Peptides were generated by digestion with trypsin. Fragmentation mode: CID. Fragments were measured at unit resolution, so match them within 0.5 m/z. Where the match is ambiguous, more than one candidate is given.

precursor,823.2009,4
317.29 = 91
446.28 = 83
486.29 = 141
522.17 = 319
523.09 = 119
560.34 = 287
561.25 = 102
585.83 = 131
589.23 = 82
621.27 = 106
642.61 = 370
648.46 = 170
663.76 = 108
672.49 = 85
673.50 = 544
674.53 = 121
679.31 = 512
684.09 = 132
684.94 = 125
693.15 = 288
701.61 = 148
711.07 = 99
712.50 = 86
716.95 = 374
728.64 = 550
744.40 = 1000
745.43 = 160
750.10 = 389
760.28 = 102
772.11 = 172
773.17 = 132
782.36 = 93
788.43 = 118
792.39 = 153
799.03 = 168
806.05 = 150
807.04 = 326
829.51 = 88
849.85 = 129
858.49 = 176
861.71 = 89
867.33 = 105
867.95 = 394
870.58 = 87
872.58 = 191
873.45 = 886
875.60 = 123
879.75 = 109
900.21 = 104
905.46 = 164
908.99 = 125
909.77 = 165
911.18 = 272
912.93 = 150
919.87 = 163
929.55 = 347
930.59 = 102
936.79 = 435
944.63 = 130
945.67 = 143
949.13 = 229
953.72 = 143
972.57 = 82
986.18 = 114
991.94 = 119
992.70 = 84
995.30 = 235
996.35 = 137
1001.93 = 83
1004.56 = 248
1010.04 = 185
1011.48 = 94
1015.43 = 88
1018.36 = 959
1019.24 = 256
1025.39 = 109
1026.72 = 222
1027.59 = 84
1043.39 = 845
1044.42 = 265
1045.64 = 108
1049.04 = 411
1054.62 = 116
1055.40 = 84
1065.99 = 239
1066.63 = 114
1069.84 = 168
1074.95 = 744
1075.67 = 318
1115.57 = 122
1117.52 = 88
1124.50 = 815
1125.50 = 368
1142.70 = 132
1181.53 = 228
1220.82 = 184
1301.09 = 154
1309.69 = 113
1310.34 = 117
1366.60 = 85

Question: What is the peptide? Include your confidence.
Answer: {"KKYDIPIIAQLTASNTNYLVNGQAINEGLK": 0.99}

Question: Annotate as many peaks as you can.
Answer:
ion	m/z
y3 +GLK	317.29
y4 +E	446.28
y5 +N	560.34
y6 +I	673.50
y7 +A	744.40
y8 +Q	872.58
y9 +G	929.55
y10 +N	1043.39
y11 +V	1142.70
b5	648.46
b7 +PI	858.49
b10^2+ +IAQ	585.83
b11^2+ +L	642.61
b12^2+ +T	693.15
b13^2+ +A	728.64
b14^2+ +S	772.11
b16^2+ +NT	879.75
b17^2+ +N	936.79
b18^2+ +Y	1018.36
b18^3+	679.31
b19^2+ +L	1074.95
b19^3+	716.95
b20^3+ +V	750.10
b22^3+ +NG	807.04
b24^3+ +QA	873.45
b9^2+ or y10^2+	522.17
y18^2+ or b8-H2O	953.72
b20^2+ or y21^2+	1124.50
y5 isotope	561.25
y6 isotope	674.53
y9 isotope	930.59
y10 isotope	1044.42

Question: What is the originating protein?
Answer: 5-methyltetrahydrofolate-homocysteine methyltransferase (metH, A0A0H3KAS5), residues 159 to 188.

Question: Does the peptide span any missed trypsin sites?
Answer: Count: 2. Location: after K1 and K2.